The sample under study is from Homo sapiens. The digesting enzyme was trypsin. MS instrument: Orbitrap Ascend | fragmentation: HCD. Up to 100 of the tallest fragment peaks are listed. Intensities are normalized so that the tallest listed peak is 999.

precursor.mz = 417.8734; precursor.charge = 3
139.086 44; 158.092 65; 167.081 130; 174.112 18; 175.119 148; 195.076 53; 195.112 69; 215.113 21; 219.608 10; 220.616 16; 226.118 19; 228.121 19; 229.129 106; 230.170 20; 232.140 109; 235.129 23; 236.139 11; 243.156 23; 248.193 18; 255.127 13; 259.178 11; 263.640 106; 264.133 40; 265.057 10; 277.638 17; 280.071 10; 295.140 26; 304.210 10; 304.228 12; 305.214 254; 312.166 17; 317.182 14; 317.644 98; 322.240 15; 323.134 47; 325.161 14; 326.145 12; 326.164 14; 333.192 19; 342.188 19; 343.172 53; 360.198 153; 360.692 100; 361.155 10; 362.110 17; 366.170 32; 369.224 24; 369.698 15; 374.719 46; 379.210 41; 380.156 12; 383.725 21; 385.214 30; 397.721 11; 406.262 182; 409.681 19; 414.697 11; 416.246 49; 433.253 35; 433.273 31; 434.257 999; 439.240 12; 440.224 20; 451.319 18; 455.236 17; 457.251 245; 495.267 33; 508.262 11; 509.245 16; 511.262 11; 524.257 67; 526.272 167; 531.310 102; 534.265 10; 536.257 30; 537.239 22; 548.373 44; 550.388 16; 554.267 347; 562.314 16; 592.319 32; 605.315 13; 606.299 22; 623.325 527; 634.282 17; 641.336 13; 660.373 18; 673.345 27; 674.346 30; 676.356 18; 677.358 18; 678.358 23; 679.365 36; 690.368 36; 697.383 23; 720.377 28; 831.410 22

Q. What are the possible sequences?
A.
- (tmtpro)-EPPS(ph)PQGR | 0.99

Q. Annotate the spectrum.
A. 158.09 = y1-NH3; 175.12 = y1; 195.11 = internal PP; 215.11 = y2-NH3; 220.62 = y4-NH3^2; 226.12 = internal PQ; 229.13 = y4^2; 232.14 = y2; 263.64 = y5-H3PO4^2; 265.06 = internal PS(ph); 305.21 = intact tag; 312.17 = y6-H3PO4^2; 342.19 = y3-H2O; 343.17 = y3-NH3; 360.20 = y3; 360.69 = y7-H3PO4^2; 361.16 = y6^2; 362.11 = internal PPS(ph); 385.21 = precursor-H3PO4^3; 406.26 = a1; 409.68 = y7^2; 434.26 = b1; 439.24 = y4-H2O; 440.22 = y4-NH3; 457.25 = y4; 526.27 = y5-H3PO4; 531.31 = b2; 623.33 = y6-H3PO4; 697.38 = b4-H3PO4; 720.38 = y7-H3PO4